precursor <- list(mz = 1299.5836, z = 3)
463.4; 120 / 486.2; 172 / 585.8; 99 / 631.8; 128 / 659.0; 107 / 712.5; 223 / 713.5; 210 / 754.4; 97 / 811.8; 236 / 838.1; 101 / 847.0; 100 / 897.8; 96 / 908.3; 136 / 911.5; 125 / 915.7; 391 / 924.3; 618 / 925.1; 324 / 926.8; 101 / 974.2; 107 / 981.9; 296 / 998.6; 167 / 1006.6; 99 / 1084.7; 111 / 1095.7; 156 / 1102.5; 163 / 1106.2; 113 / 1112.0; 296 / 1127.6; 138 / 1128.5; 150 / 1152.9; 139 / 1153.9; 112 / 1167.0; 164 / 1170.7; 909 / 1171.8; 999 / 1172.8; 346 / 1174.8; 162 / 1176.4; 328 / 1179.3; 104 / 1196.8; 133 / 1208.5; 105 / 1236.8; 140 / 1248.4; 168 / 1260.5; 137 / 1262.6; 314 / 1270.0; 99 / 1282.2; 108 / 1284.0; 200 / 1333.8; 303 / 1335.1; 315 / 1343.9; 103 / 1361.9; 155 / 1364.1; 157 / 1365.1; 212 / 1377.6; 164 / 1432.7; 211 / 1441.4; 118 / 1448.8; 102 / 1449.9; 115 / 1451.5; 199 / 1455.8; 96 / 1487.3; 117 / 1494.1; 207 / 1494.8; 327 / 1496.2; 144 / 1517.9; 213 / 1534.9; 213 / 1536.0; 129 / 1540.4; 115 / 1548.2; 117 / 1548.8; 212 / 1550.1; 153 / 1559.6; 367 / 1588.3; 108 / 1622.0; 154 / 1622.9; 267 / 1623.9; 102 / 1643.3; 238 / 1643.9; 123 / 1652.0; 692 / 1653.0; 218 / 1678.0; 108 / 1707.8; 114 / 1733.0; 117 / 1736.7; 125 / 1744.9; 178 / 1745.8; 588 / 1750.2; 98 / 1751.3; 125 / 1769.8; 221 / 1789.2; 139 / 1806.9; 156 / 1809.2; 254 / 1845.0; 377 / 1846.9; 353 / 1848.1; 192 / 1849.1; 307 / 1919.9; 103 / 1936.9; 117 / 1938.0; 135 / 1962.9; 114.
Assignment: LPAGAGEGEESESFADEEMNPQSSNYPFTILLDSHK
Certainty: fairly confident, 90%
PTMs: none | Formula: C168H250N42O63S | Calculated mass: 3895.7371 Da | Organism: Bacillus subtilis
Fragment ions:
486.2  y4
712.5  y6
911.5  b10
924.3  y24^3 or y16^2
926.8  y8
998.6  b11
1127.6  b12
1170.7  y10
1333.8  y11
1364.1  b26^2
1432.7  b15
1494.1  y26^2
1534.9  y13
1536.0  y13 iso1
1622.0  y14
1622.9  y28^2
1846.9  y16
1848.1  y16 iso1
1936.9  b19
1938.0  b19 iso1

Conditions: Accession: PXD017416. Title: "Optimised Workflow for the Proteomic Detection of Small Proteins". The sample originates from Bacillus subtilis subsp. subtilis str. 168. The sample: strain: 168 trp+; material: cells; extract: trypsin digest; method: LTQ Orbitrap Elite, CID. The protein sample was treated with trypsin for digestion. Fragmentation | CID. Fragment m/z values are accurate only to about 0.5.